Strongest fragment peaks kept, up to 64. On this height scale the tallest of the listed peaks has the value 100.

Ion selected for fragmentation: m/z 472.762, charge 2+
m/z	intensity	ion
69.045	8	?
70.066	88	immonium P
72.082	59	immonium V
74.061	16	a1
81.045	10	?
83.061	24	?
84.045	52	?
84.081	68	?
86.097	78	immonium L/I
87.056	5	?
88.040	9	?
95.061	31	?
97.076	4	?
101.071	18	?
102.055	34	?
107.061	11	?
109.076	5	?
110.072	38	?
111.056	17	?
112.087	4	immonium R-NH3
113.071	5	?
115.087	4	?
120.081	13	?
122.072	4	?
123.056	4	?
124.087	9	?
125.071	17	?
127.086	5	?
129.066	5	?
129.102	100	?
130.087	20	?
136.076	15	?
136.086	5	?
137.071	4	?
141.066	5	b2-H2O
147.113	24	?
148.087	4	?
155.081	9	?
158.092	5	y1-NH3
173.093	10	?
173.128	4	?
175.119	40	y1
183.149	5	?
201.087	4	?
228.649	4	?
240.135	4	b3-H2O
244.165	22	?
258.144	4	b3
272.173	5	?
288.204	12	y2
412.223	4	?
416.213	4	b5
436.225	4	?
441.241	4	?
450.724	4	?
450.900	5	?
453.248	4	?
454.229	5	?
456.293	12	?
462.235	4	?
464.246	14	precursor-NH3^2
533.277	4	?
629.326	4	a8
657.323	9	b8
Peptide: TGVSAPSGIR
Certainty: tentative, 55%

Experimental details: The study covers Homo sapiens and Mus musculus. Sample details: strain: hiPSC-derived induced neurons; material: induced neurons; time: 3 weeks; extract: postsynaptic density fraction. Digested with trypsin. Instrument: Q Exactive, HCD.